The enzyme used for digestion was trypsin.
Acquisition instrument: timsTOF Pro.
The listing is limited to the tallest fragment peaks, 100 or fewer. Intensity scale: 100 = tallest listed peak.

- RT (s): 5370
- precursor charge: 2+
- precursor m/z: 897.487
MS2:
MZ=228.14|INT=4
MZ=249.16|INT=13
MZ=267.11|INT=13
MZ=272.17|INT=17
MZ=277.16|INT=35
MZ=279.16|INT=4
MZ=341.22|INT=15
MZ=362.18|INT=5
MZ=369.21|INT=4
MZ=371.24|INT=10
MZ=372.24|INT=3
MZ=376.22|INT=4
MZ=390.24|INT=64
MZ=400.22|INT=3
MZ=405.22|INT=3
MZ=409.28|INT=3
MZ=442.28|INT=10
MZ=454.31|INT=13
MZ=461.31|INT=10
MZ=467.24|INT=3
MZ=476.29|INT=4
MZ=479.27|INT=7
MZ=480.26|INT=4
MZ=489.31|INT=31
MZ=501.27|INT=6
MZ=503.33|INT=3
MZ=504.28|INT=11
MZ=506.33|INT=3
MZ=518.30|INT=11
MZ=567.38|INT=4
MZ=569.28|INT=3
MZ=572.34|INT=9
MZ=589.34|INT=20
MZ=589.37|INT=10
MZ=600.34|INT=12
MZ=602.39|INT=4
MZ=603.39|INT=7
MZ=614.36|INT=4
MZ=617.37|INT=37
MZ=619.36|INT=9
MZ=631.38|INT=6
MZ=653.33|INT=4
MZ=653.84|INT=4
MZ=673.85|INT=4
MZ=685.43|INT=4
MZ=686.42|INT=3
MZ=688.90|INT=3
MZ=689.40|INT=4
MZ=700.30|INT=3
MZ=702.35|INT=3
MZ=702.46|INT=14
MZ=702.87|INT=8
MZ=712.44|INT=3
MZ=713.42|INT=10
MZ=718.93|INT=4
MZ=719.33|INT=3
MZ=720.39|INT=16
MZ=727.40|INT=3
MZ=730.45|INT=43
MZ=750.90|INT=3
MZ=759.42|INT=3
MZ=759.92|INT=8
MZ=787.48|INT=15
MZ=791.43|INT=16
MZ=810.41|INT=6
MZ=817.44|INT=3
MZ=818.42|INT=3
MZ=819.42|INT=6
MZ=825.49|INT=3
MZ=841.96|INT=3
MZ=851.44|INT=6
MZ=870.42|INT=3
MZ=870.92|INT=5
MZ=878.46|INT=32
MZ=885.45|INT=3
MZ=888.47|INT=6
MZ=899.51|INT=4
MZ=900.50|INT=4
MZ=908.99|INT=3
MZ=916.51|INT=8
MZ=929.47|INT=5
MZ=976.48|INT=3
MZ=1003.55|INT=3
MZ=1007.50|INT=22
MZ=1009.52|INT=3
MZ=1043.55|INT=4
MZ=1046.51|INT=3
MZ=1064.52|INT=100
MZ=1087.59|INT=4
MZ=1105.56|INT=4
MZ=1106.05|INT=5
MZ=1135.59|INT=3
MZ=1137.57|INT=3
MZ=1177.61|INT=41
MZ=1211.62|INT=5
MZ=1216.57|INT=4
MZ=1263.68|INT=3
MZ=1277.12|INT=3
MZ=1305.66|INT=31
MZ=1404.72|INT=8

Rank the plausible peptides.
LYLVQLGESAMFAVPR, near certain, 99%

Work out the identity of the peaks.
  249.16 a2
  272.17 y2
  277.16 b2
  341.22 int(LVQ)
  371.24 y3
  376.22 int(YLV)
  390.24 b3
  442.28 y4
  454.31 int(LVQL)
  461.31 a4
  489.31 b4
  504.28 int(YLVQ)
  589.34 y5
  589.37 a5
  600.34 b5-NH3
  617.37 b5
  653.33 y12++
  702.46 a6
  702.87 y13++
  712.44 b6-H2O
  713.42 b6-NH3
  720.39 y6
  730.45 b6
  750.90 y14-NH3++
  759.42 y14++
  787.48 b7
  791.43 y7
  878.46 y8
  888.47 parent-H2O++
  916.51 b8
  1003.55 b9
  1007.50 y9
  1046.51 y10-H2O
  1064.52 y10
  1177.61 y11
  1305.66 y12
  1404.72 y13

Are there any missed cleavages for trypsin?
None present.